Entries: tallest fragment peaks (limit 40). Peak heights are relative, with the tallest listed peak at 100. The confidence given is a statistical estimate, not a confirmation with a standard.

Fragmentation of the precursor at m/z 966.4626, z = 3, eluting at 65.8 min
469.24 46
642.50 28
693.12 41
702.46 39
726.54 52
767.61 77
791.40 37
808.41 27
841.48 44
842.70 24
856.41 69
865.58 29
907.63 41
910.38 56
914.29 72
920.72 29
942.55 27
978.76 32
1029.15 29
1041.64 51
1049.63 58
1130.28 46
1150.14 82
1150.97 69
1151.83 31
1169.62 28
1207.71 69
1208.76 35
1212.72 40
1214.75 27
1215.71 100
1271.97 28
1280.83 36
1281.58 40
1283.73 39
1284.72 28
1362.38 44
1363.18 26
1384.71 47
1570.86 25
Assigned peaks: y3 469.24 | y6 726.54 | y7 841.48 | y8 942.55 | y9 1041.64 | y10 1169.62 | b5 791.40 | b6 920.72 | b7 1049.63 | b8 1212.72 | b9 1283.73 | b9(2+) 642.50 | b10 1384.71 | b12 1570.86 | b16(2+) 978.76 | b17(2+) 1029.15 | b19(2+) 1130.28 | b22(2+) 1280.83 | b23(2+) 1362.38 | b22-H2O(2+) 1271.97 | b9 isotope 1284.72
Suggested sequence: (+229.16)-ETAFLEEYATGEGTQVTDSGLMYR, very high, 99%
Theoretical neutral mass: 2896.3640 Da
Backbone bonds with an ion: 16 of 23
Organism: Pelagomonas calceolata
Observed mass: 2896.366 Da
Stretches of unproven order: E1-L5, G11-E12, G13-T14, G20-L21

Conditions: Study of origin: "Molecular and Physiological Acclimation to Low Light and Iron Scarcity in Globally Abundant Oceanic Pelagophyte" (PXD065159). Species: Pelagomonas calceolata. Experimental condition: strain: CCMP1756; material: cells; medium: Aquil synthetic seawater; mixed conditions: iron replete, deplete and resupply at high and low light, day and night, plus pooled reference; fraction: 3. Proteins were proteolysed with trypsin. Note that the data were acquired on LTQ Orbitrap Velos with CID fragmentation. Fragment m/z values are accurate only to about 0.5.